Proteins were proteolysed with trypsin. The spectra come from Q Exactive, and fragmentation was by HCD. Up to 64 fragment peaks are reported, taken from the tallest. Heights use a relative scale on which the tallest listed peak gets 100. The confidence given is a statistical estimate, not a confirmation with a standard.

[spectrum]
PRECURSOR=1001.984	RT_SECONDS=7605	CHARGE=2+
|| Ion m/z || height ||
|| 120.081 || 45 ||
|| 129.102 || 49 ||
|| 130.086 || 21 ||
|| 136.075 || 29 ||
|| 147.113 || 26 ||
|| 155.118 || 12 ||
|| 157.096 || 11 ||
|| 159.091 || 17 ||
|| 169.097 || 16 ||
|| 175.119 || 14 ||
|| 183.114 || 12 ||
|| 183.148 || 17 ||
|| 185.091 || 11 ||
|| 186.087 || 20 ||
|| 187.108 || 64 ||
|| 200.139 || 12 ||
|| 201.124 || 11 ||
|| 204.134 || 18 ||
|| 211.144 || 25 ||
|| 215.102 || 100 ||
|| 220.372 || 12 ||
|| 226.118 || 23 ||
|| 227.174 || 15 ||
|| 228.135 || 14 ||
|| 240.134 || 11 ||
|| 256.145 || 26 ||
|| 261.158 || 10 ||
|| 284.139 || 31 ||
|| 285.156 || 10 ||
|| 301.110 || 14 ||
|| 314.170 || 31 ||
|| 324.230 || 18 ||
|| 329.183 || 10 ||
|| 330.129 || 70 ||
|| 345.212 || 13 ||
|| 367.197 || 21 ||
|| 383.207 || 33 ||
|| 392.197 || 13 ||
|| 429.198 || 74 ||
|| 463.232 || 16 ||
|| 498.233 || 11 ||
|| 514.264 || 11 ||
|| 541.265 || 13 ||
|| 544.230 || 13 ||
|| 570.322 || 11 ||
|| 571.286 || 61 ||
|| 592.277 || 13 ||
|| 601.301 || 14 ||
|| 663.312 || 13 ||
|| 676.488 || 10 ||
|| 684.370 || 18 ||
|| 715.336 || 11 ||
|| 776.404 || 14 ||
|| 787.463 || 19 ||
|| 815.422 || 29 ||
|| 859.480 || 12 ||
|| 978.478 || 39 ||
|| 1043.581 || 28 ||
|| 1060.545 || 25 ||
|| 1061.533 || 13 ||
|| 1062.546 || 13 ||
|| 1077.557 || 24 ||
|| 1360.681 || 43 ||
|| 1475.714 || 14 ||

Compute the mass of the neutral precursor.
By the relation M = (m/z − 1.00728) × 2, M is 2001.953 Da.

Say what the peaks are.
- 147.113: y1 +K
- 367.197: y3 +GY
- 514.264: y4 +F
- 571.286: y5 +G
- 684.370: y6 +I
- 815.422: y7 +M
- 978.478: y8 +Y
- 1077.557: y9 +V
- 1360.681: y11 +PW
- 1475.714: y12 +D
- 215.102: b2 +VD
- 314.170: b3 +V
- 429.198: b4 +D
- 129.102: y1-H2O
- 130.086: y1-NH3
- 187.108: a2
- 256.145: PW-CO internal
- 284.139: PW internal
- 330.129: DVD internal
- 383.207: PWV internal
- 498.233: VDPW internal
- 120.081: immonium F
- 136.075: immonium Y
- 159.091: immonium W

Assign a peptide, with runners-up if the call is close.
VDVDVDPWVYMIGFGYK
Match probability: 0.99

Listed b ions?
b2, b3 and b4.

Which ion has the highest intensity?
m/z 215.102: b2, the first 2 residues (VD), charge 1+.

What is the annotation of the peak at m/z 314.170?
The peak at m/z 314.170 is the ion b3, which here means the first 3 residues (VDV), charge 1+.

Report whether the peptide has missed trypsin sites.
None were missed.